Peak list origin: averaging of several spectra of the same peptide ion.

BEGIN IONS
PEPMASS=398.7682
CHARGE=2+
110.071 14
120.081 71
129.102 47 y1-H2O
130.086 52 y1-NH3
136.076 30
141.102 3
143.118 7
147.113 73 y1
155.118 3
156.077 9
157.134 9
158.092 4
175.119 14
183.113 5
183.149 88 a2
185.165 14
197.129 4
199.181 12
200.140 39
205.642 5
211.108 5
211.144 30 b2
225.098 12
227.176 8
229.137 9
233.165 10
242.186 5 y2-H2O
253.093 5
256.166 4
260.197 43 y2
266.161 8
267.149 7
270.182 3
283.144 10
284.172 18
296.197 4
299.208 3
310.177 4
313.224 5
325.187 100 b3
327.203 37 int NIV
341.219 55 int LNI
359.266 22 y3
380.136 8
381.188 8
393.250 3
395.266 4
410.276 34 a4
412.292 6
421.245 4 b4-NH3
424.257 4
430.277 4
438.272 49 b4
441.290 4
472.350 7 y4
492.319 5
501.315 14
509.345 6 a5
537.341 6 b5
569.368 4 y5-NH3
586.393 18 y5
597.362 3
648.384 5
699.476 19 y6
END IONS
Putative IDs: {"PLNIVIK": "99%"}
Modifications: none
Formula: C38H69N9O9
Matched intensity: 62%
Backbone bonds with an ion: 6 of 6
Protein: Nicotinate phosphoribosyltransferase (pncB, P18133)
Species: Escherichia coli

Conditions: The biological material was derived from Escherichia coli. Fragmentation mode: HCD.